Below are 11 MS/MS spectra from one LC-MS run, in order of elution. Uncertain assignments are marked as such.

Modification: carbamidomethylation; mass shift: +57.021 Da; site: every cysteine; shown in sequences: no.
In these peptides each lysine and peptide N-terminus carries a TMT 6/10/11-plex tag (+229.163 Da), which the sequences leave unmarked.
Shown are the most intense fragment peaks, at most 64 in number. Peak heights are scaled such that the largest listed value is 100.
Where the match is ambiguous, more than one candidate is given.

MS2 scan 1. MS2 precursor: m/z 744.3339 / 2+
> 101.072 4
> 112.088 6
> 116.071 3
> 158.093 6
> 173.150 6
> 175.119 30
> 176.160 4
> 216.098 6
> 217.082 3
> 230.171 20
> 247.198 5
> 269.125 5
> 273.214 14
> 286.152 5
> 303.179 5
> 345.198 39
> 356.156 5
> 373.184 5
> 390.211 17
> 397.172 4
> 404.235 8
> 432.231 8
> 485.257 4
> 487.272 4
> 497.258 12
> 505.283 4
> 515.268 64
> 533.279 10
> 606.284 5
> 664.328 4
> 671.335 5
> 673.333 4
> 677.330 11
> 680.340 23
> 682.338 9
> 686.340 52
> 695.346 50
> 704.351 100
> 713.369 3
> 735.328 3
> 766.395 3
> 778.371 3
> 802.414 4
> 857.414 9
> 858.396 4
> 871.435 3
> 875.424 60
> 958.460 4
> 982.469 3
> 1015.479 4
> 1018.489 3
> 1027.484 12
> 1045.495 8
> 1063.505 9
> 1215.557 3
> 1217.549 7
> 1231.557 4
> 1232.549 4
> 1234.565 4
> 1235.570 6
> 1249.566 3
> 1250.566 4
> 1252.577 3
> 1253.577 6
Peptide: DST(ph)PTASESQR
Est. probability: 0.99
Theoretical neutral mass: 1486.6504 Da
Matched intensity: 52%
Protein match: Protein bassoon (Bsn, O88737)
Stretches of unproven order: S7-E8
Matched peaks:
| m/z | ion |
|---|---|
| 101.072 | imm Q |
| 112.088 | imm R-NH3 |
| 158.093 | y1-NH3 |
| 175.119 | y1 |
| 216.098 | int(SQ) |
| 217.082 | int(SE) |
| 230.171 | tag ion |
| 286.152 | y2-NH3 |
| 303.179 | y2 |
| 345.198 | b1 |
| 373.184 | y3-NH3 |
| 390.211 | y3 |
| 404.235 | a2 |
| 432.231 | b2 |
| 515.268 | b3-H3PO4 |
| 606.284 | y5 |
| 677.330 | y6 |
| 695.346 | precursor-H3PO4++ |
| 713.369 | b5-H3PO4 |
| 735.328 | precursor-H2O++ |
| 778.371 | y7 |
| 857.414 | y8-H2O |
| 858.396 | y8-NH3 |
| 871.435 | b7-H3PO4 |
| 875.424 | y8 |
| 958.460 | y9-H3PO4 |
| 1045.495 | y10-H3PO4 |

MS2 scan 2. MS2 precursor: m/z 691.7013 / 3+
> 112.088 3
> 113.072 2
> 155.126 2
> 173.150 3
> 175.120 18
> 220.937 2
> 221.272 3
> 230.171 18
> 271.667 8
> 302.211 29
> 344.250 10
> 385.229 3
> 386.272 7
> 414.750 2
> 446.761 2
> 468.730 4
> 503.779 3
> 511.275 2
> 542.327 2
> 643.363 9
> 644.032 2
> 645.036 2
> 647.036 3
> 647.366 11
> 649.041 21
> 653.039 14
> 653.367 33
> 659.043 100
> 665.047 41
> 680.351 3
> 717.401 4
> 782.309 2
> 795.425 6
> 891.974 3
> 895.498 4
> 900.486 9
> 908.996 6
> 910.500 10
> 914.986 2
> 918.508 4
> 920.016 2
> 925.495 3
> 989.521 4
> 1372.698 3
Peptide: RSS(ph)LNSINSSDAKR
Est. probability: 0.70
Runners-up: RS(ph)SLNSINSSDAKR, 0.25
The site of the modification is ambiguous.
Protein match: Dual specificity calcium/calmodulin-dependent 3',5'-cyclic nucleotide phosphodiesterase 1C (Pde1c, Q64338)
Matched peaks for the leading candidate:
| m/z | ion |
|---|---|
| 112.088 | imm R-NH3 |
| 175.120 | y1 |
| 230.171 | tag ion |
| 271.667 | b3-H3PO4++ |
| 302.211 | y3++ |
| 385.229 | b5-H3PO4++ |
| 386.272 | b1 |
| 446.761 | y6++ |
| 468.730 | b6-H2O++ |
| 503.779 | y7++ |
| 542.327 | b3-H3PO4 |
| 659.043 | precursor-H3PO4+++ |
| 717.401 | y11++ |
| 795.425 | y13-H3PO4++ |
| 989.521 | y7-NH3 |
| 1372.698 | b11-H3PO4 |

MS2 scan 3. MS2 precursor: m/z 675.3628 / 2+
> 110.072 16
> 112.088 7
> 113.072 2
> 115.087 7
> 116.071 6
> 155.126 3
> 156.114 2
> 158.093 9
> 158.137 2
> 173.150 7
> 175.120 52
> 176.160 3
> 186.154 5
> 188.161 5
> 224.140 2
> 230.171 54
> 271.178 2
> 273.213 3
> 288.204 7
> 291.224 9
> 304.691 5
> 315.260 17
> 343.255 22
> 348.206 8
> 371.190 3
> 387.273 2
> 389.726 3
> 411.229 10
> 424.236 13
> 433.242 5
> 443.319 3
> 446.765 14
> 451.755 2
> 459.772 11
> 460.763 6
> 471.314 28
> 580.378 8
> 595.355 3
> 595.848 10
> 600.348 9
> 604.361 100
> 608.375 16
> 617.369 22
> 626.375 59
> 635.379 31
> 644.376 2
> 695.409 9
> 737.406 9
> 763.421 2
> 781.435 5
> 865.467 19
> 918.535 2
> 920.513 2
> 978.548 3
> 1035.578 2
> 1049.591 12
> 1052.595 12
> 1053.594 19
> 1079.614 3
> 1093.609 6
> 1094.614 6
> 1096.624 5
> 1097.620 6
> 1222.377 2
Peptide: LQHST(ph)SVLR
Est. probability: 0.55
Runners-up: LQHSTS(ph)VLR, 0.40
The site of the modification is ambiguous.
Protein match: IQ motif and SEC7 domain-containing protein 1 (Iqsec1, Q8R0S2)
Matched peaks for the leading candidate:
| m/z | ion |
|---|---|
| 110.072 | imm H |
| 112.088 | imm R-NH3 |
| 158.093 | y1-NH3 |
| 175.120 | y1 |
| 230.171 | tag ion |
| 271.178 | y2-NH3 |
| 288.204 | y2 |
| 315.260 | a1 |
| 343.255 | b1 |
| 348.206 | b4++ |
| 387.273 | y3 |
| 389.726 | b5-H3PO4++ |
| 433.242 | b6-H3PO4++ |
| 443.319 | a2 |
| 471.314 | b2 |
| 580.378 | a3 |
| 608.375 | b3 |
| 626.375 | precursor-H3PO4++ |
| 644.376 | y6-H3PO4 |
| 695.409 | b4 |
| 781.435 | y7-H3PO4 |

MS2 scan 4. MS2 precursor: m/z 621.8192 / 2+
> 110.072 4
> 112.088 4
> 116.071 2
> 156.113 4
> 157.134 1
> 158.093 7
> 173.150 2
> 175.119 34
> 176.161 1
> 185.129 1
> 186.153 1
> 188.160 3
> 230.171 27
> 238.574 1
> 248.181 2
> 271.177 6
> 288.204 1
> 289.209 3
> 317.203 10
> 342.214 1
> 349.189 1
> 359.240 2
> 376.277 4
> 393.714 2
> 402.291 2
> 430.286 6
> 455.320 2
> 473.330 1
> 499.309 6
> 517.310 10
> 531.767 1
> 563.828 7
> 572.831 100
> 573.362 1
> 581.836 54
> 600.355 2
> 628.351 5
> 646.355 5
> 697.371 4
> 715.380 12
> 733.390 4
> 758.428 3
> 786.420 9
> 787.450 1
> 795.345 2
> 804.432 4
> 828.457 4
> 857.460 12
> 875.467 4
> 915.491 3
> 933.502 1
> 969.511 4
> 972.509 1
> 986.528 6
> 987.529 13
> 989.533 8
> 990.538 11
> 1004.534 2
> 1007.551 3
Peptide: SLS(ph)ESAALR
Est. probability: 0.95
Theoretical neutral mass: 1241.6220 Da
Matched intensity: 62%
Protein match: Regulator of G-protein signaling 12 (Rgs12, Q8CGE9)
Stretches of unproven order: S5-A6
Matched peaks:
| m/z | ion |
|---|---|
| 112.088 | imm R-NH3 |
| 157.134 | int(AL-CO) |
| 158.093 | y1-NH3 |
| 175.119 | y1 |
| 185.129 | int(AL) |
| 230.171 | tag ion |
| 271.177 | y2-NH3 |
| 288.204 | y2 |
| 289.209 | a1 |
| 317.203 | b1 |
| 342.214 | y3-NH3 |
| 359.240 | y3 |
| 402.291 | a2 |
| 430.286 | b2 |
| 499.309 | b3-H3PO4 |
| 517.310 | y5 |
| 572.831 | precursor-H3PO4++ |
| 628.351 | b4-H3PO4 |
| 646.355 | y6 |
| 715.380 | b5-H3PO4 |
| 786.420 | b6-H3PO4 |
| 795.345 | b5-H2O |
| 828.457 | y8-H3PO4 |
| 857.460 | b7-H3PO4 |

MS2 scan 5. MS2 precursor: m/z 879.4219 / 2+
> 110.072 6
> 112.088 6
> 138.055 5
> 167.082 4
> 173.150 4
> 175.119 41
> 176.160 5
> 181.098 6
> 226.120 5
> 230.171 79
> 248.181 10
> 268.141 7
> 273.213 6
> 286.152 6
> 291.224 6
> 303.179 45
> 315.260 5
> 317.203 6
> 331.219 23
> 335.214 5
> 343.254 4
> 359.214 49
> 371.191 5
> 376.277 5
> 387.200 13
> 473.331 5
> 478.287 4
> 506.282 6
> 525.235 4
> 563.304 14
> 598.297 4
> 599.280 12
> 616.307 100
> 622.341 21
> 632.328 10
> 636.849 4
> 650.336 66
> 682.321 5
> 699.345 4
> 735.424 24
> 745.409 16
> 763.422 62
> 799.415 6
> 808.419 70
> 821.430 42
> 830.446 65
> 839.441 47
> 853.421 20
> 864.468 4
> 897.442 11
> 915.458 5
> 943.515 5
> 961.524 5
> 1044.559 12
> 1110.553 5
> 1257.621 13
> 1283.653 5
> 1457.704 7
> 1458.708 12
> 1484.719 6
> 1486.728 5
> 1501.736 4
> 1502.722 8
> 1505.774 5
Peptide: EFGSLPTT(ph)PSEQR
Est. probability: 0.98
Theoretical neutral mass: 1756.8236 Da
Matched intensity: 58%
Protein match: Syntaxin-7 (Stx7, O70439)
Stretches of unproven order: P6-T7, P9-E11
Matched peaks:
| m/z | ion |
|---|---|
| 112.088 | imm R-NH3 |
| 175.119 | y1 |
| 230.171 | tag ion |
| 286.152 | y2-NH3 |
| 303.179 | y2 |
| 331.219 | a1 |
| 359.214 | b1 |
| 478.287 | a2 |
| 506.282 | b2 |
| 563.304 | b3 |
| 598.297 | y5-H2O |
| 599.280 | y5-NH3 |
| 616.307 | y5 |
| 622.341 | a4 |
| 632.328 | b4-H2O |
| 650.336 | b4 |
| 699.345 | y6-H3PO4 |
| 735.424 | a5 |
| 745.409 | b5-H2O |
| 763.422 | b5 |
| 897.442 | y8-H3PO4 |
| 943.515 | b7-H2O |
| 961.524 | b7 |
| 1044.559 | b8-H3PO4 |

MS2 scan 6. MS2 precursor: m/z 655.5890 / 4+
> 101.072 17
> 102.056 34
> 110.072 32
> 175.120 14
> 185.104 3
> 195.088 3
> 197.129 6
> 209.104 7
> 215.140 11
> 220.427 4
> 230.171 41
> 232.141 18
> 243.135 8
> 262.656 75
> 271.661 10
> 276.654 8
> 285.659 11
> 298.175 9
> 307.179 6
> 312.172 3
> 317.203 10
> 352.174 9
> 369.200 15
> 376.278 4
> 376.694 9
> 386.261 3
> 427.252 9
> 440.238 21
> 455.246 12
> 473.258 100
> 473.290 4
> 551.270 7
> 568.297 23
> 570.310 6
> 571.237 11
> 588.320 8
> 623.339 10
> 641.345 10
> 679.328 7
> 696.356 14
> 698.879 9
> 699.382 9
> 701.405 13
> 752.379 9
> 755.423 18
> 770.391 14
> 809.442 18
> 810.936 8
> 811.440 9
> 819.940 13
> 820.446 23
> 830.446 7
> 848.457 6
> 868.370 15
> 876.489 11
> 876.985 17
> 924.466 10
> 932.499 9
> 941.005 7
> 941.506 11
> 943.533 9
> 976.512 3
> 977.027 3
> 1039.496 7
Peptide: SSS(ph)PAELELKDDLQQAHGR
Est. probability: 0.65
Runners-up: SS(ph)SPAELELKDDLQQAHGR, 0.35
The site of the modification is ambiguous.
Protein match: Ral GTPase-activating protein subunit alpha-2 (Ralgapa2, A3KGS3)
Matched peaks for the leading candidate:
| m/z | ion |
|---|---|
| 101.072 | imm Q |
| 102.056 | imm E |
| 110.072 | imm H |
| 175.120 | y1 |
| 185.104 | y3++ |
| 195.088 | int(HG) |
| 209.104 | int(AH) |
| 215.140 | int(EL-CO) |
| 230.171 | tag ion |
| 232.141 | y2 |
| 243.135 | int(EL) |
| 317.203 | b1 |
| 352.174 | y3-NH3 |
| 369.200 | y3 |
| 440.238 | y4 |
| 473.258 | b3-H3PO4 |
| 551.270 | y5-NH3 |
| 568.297 | y5 |
| 570.310 | b4-H3PO4 |
| 571.237 | b3 |
| 588.320 | int(KDD) |
| 641.345 | b5-H3PO4 |
| 679.328 | y6-NH3 |
| 696.356 | y6 |
| 698.879 | y10++ |
| 699.382 | y10++ 13C |
| 701.405 | int(LKDD) |
| 755.423 | y11++ |
| 770.391 | b6-H3PO4 |
| 809.442 | y7 |
| 810.936 | y12-H2O++ |
| 811.440 | y12-H2O++ 13C |
| 819.940 | y12++ |
| 820.446 | y12++ 13C |
| 868.370 | b6 |
| 876.489 | y13++ |
| 876.985 | y13++ 13C |
| 924.466 | y8 |
| 932.499 | y14-NH3++ |
| 941.005 | y14++ |
| 941.506 | y14++ 13C |
| 1039.496 | y9 |

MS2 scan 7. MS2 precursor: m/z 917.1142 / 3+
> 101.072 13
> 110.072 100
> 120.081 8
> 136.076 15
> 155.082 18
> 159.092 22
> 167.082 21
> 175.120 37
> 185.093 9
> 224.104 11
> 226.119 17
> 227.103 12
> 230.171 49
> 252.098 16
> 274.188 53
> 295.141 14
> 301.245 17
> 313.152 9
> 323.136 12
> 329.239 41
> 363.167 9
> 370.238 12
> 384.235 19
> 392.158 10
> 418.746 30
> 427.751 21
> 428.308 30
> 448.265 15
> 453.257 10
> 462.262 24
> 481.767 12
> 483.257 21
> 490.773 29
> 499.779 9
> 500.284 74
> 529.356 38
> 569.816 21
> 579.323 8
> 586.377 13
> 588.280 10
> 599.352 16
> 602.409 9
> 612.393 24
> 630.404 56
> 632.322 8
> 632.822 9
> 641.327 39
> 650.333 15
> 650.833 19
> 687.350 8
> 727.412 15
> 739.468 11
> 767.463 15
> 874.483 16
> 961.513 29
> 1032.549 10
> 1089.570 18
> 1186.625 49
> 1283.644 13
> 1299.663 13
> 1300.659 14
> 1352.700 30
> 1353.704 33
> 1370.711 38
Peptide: VVTTHS(ph)SGWDPSPGASFQVPEVR
Est. probability: 0.55
Runners-up: VVTTHSS(ph)GWDPSPGASFQVPEVR, 0.40
The site of the modification is ambiguous.
Protein match: MAP6 domain-containing protein 1 (Map6d1, Q14BB9)
Matched peaks for the leading candidate:
| m/z | ion |
|---|---|
| 101.072 | imm Q |
| 110.072 | imm H |
| 120.081 | imm F |
| 155.082 | int(PG) |
| 159.092 | imm W |
| 167.082 | int(PS-H2O) |
| 175.120 | y1 |
| 185.093 | int(PS) |
| 226.119 | int(PGA) |
| 227.103 | int(PE) |
| 230.171 | tag ion |
| 274.188 | y2 |
| 301.245 | a1 |
| 313.152 | int(SPGA) |
| 329.239 | b1 |
| 363.167 | int(SFQ) |
| 384.235 | b5++ |
| 418.746 | b6-H3PO4++ |
| 428.308 | b2 |
| 462.262 | b7-H3PO4++ |
| 483.257 | y4-NH3 |
| 490.773 | b8-H3PO4++ |
| 500.284 | y4 |
| 529.356 | b3 |
| 588.280 | int(PGASFQ) |
| 599.352 | y5 |
| 602.409 | a4 |
| 612.393 | b4-H2O |
| 630.404 | b4 |
| 641.327 | b10-H3PO4++ |
| 727.412 | y6 |
| 739.468 | a5 |
| 767.463 | b5 |
| 874.483 | y7 |
| 961.513 | y8 |
| 1032.549 | y9 |
| 1089.570 | y10 |
| 1186.625 | y11 |
| 1352.700 | y13-H2O |
| 1353.704 | y13-H2O 13C |
| 1370.711 | y13 |

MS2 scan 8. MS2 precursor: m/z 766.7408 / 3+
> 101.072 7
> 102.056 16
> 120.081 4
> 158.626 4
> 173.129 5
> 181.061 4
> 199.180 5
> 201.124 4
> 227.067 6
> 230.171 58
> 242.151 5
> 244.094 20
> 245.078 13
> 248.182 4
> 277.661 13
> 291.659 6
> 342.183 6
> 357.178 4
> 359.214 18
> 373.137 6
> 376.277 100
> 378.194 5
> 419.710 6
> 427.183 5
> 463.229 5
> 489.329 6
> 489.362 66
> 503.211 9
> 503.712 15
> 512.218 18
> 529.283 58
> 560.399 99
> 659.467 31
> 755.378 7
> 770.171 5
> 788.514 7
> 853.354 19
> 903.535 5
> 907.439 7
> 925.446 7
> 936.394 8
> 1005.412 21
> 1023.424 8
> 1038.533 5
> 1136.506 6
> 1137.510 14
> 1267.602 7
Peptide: ETS(ph)PETSLIQDEVALK
Est. probability: 0.85
Runners-up: ET(ph)SPETSLIQDEVALK, 0.15
The site of the modification is ambiguous.
Theoretical neutral mass: 2297.1809 Da
Matched intensity: 77%
Protein match: Microtubule-associated protein 2 (Map2, P20357)
Stretches of unproven order: T2-E5, T6-I9
Matched peaks for the leading candidate:
| m/z | ion |
|---|---|
| 101.072 | imm Q |
| 102.056 | imm E |
| 173.129 | int(SL-CO) |
| 201.124 | int(SL) |
| 227.067 | int(DE-H2O) |
| 230.171 | tag ion |
| 242.151 | int(IQ) |
| 244.094 | int(QD) |
| 245.078 | int(DE) |
| 357.178 | int(IQD) |
| 359.214 | b1 |
| 373.137 | int(QDE) |
| 376.277 | y1 |
| 489.362 | y2 |
| 529.283 | b3-H3PO4 |
| 560.399 | y3 |
| 659.467 | y4 |
| 755.378 | b5-H3PO4 |
| 788.514 | y5 |
| 853.354 | b5 |
| 903.535 | y6 |
| 936.394 | b6-H2O |
| 1023.424 | b7-H2O |
| 1136.506 | b8-H2O |
| 1267.602 | b9 |

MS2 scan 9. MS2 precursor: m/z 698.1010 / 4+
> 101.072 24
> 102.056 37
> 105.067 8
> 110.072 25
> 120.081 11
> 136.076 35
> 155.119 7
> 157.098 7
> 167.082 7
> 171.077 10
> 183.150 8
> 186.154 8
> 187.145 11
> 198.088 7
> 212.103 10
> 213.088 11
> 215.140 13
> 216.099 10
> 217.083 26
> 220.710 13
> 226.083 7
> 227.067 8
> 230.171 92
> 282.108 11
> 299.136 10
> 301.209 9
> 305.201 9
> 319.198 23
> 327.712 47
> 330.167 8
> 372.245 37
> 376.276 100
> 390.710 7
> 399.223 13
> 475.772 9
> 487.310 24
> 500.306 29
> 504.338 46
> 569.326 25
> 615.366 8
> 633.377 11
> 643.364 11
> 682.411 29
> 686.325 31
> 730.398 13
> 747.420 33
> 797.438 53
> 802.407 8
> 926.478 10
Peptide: AAQS(ph)LDEM(ox)SQTITDLLNEQK
Est. probability: 0.99
Theoretical neutral mass: 2788.3608 Da
Matched intensity: 66%
Protein match: RB1-inducible coiled-coil protein 1 (Rb1cc1, Q9ESK9)
Stretches of unproven order: S4-L16
Matched peaks:
| m/z | ion |
|---|---|
| 101.072 | imm Q |
| 102.056 | imm E |
| 187.145 | int(TI-CO) |
| 198.088 | int(SQ-H2O) |
| 215.140 | int(TI) |
| 216.099 | int(SQ) |
| 217.083 | int(TD) |
| 230.171 | tag ion |
| 301.209 | b1 |
| 330.167 | int(ITD) |
| 372.245 | b2 |
| 376.276 | y1 |
| 487.310 | y2-NH3 |
| 500.306 | b3 |
| 504.338 | y2 |
| 569.326 | b4-H3PO4 |
| 615.366 | y3-H2O |
| 633.377 | y3 |
| 643.364 | y9-NH3++ |
| 682.411 | b5-H3PO4 |
| 730.398 | y4-NH3 |
| 747.420 | y4 |
| 797.438 | b6-H3PO4 |
| 926.478 | b7-H3PO4 |

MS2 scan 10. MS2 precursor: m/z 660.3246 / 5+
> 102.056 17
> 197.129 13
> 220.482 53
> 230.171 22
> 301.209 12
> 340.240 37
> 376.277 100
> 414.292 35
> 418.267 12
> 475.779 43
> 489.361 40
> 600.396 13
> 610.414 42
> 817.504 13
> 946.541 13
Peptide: ALLT(ph)PQDEECADGDTEVDVIAEQLK
Est. probability: 0.90
Theoretical neutral mass: 3296.5777 Da
Matched intensity: 63%
Protein match: DmX-like protein 2 (Dmxl2, Q8BPN8)
Stretches of unproven order: L3-I20, A21-Q23
Matched peaks:
| m/z | ion |
|---|---|
| 102.056 | imm E |
| 230.171 | tag ion |
| 301.209 | b1 |
| 376.277 | y1 |
| 414.292 | b2 |
| 489.361 | y2 |
| 600.396 | y3-NH3 |
| 610.414 | b4-H3PO4 |
| 817.504 | y5 |

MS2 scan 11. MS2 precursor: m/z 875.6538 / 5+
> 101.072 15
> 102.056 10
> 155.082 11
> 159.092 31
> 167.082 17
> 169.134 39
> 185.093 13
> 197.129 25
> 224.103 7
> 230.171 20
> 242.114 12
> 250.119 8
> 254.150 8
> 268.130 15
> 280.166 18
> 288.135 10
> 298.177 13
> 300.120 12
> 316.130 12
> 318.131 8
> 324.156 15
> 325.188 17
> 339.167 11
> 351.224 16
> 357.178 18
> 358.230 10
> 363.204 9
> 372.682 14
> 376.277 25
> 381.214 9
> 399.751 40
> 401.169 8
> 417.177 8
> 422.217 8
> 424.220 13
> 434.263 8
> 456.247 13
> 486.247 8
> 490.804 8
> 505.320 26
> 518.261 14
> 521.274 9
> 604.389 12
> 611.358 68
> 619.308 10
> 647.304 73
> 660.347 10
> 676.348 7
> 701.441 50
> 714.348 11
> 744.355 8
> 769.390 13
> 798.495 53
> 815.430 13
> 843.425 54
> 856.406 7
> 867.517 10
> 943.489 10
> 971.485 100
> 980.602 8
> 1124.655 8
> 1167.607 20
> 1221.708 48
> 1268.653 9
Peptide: QCEPVQPVTTWEIASLPSTAVTSETLPGSLS(ph)PPVEK
Est. probability: 0.90
Theoretical neutral mass: 4373.2159 Da
Matched intensity: 87%
Protein match: Disks large homolog 1 (Dlg1, Q811D0)
Stretches of unproven order: P7-V8, T10-L26, P27-S31
Matched peaks:
| m/z | ion |
|---|---|
| 101.072 | imm Q |
| 102.056 | imm E |
| 155.082 | int(PG) |
| 159.092 | imm W |
| 167.082 | int(PS-H2O) |
| 169.134 | int(PV-CO) |
| 185.093 | int(PS) |
| 197.129 | int(PV) |
| 224.103 | int(PGS-H2O) |
| 230.171 | tag ion |
| 242.114 | int(PGS) |
| 280.166 | int(PVT-H2O) |
| 288.135 | int(TW) |
| 298.177 | int(PVT) |
| 300.120 | int(TSE-H2O) |
| 316.130 | int(WE) |
| 318.131 | int(TSE) |
| 325.188 | int(PVQ) |
| 351.224 | y4++ |
| 357.178 | int(PSTA) |
| 358.230 | b1 |
| 376.277 | y1 |
| 399.751 | y5++ |
| 417.177 | int(TWE) |
| 434.263 | y6-H3PO4++ |
| 456.247 | int(PSTAV) |
| 490.804 | y7-H3PO4++ |
| 505.320 | y2 |
| 518.261 | b2 |
| 604.389 | y3 |
| 611.358 | y10-H3PO4++ |
| 619.308 | a3 |
| 647.304 | b3 |
| 660.347 | y10++ |
| 701.441 | y4 |
| 714.348 | int(PVTTWE) |
| 744.355 | b4 |
| 798.495 | y5 |
| 815.430 | a5 |
| 843.425 | b5 |
| 867.517 | y6-H3PO4 |
| 943.489 | a6 |
| 971.485 | b6 |
| 980.602 | y7-H3PO4 |
| 1124.655 | y9-H3PO4 |
| 1167.607 | b8 |
| 1221.708 | y10-H3PO4 |
| 1268.653 | b9 |

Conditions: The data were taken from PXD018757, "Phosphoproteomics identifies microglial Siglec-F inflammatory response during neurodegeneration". Source species: Mus musculus. Sample details: method: TMT labelled, phosphopeptide enrichment, LC-MS/MS. Protein digestion was performed with trypsin. Spectra were acquired by HCD fragmentation.